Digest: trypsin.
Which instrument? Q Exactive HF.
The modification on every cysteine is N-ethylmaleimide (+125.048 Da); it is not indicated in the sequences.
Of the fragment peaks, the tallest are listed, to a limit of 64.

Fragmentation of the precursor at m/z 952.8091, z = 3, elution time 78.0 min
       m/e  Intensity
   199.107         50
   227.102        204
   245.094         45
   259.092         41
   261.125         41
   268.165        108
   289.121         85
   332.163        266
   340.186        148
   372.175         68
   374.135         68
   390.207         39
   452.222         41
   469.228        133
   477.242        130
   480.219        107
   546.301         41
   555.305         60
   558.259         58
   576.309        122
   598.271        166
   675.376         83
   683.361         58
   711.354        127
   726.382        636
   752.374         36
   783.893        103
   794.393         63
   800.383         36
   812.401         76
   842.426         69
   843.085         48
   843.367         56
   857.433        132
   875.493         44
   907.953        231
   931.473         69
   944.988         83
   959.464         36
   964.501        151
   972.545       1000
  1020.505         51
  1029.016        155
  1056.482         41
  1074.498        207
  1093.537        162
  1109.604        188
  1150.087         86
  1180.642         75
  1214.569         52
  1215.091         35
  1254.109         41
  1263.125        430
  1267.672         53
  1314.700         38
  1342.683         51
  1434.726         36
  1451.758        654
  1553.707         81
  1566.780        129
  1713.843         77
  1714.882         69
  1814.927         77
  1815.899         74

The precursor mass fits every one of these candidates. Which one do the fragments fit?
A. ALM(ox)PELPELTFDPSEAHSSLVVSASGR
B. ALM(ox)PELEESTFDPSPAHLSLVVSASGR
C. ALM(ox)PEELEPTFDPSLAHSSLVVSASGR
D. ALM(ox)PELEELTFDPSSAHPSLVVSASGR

Candidate D: ALM(ox)PELEELTFDPSSAHPSLVVSASGR. b and y ions matched in the spectrum: 10 for A, 13 for B, 12 for C and 25 for D.

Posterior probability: 0.99
Peak labels:
y10	972.545
y15	1451.758
y15++	726.382
y24++	1263.125
b3	332.163
y18++	907.953
int. PE	227.102
y11	1109.604
int. PELEE	598.271
y21++	1093.537
y20++	1029.016
y19++	964.501
int. PEL	340.186
int. PELE	469.228
y17++	857.433
y5	477.242
y16	1566.780
int. PELEEL	711.354
y6	576.309
b3-CH4SO	268.165
int. PSSAH	480.219
y16++	783.893
y22++	1150.087
y7	675.376
y17	1713.843
y12	1180.642
precursor-CH4SO+++	931.473
int. ELE	372.175
int. M(ox)PE	374.135
y11++	555.305
b5	558.259
y13	1267.672
y20-NH3++	1020.505
int. PE-CO	199.107
int. M(ox)P	245.094
y9	875.493
y11-H2O++	546.301
int. EE	259.092
int. LM(ox)	261.125
y4	390.207
b7	800.383
y15-NH3	1434.726